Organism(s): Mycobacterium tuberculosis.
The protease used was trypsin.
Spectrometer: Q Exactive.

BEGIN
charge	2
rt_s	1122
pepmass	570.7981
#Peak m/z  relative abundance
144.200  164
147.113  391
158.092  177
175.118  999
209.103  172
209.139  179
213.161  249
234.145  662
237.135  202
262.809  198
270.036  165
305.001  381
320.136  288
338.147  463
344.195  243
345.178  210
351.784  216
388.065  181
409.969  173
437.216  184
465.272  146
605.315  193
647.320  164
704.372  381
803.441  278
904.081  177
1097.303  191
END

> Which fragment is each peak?
y1+ = 147.113; y2+ = 234.145; y5+ = 605.315; b3+ = 338.147; b4+ = 437.216; y3-H2O+ = 345.178; b3-H2O+ = 320.136; b6-H2O+ = 647.320; internal-AH = 209.103; internal-HV-CO = 209.139; internal-HV = 237.135

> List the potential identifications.
EAHVVELESK - firm, 99%

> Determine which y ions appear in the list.
y1, y2 and y5.

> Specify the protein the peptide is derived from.
Transcriptional regulator (CAB90_00389, A0A2I7W3L8), residues 59 to 68; the same sequence is also encoded elsewhere (other genes: 2).

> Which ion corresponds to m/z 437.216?
The m/z 437.216 peak is b4+, meaning the first 4 residues (EAHV), charge 1+.